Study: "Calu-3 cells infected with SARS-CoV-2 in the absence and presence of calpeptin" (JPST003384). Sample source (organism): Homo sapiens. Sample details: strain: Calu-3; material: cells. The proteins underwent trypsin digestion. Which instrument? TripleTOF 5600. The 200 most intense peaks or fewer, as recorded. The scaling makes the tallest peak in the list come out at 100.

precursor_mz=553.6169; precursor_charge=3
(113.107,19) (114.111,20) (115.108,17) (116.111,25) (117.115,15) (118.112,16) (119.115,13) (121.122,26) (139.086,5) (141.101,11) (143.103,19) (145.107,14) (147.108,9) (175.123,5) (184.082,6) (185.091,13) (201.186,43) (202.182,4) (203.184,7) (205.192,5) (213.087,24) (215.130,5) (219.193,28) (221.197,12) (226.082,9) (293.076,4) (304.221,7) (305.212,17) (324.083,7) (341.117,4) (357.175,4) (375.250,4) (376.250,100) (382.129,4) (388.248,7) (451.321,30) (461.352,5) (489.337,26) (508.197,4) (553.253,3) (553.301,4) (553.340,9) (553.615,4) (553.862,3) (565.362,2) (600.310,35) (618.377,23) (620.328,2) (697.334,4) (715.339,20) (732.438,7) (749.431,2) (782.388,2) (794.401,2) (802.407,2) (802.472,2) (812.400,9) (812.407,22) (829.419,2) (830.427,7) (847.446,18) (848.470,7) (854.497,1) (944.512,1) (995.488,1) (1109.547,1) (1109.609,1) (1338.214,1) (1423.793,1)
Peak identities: 376.250 b1, 600.310 y2, 451.321 y1, 121.122 reporter, 489.337 b2, 116.111 reporter, 213.087 internal DP, 618.377 b3, 715.339 y3, 114.111 reporter, 113.107 reporter, 847.446 b5, 115.108 reporter, 305.212 tag ion, 118.112 reporter, 117.115 reporter, 185.091 internal DP-CO, 119.115 reporter, 812.400 y4, 830.427 b5-NH3, 553.615 p^3, 357.175 internal LEN, 697.334 y3-H2O, 794.401 y4-H2O, 829.419 b5-H2O, 944.512 b6
Ranking: {"(itraq8)-ALENDPDC(mmts)K(itraq8)": "confident, 99%"}
Formula: C55[13C]14H115N17[15N]2O23S2
Monoisotopic mass: 1657.8265 Da
Precursor error: +1.4 ppm
Share of listed intensity explained: 62%
Bond coverage: 7 of 8
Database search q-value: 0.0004
Source protein: Plastin-1 (PLS1, Q14651)
Species: Homo sapiens
Residues the ladder does not order: N4-D5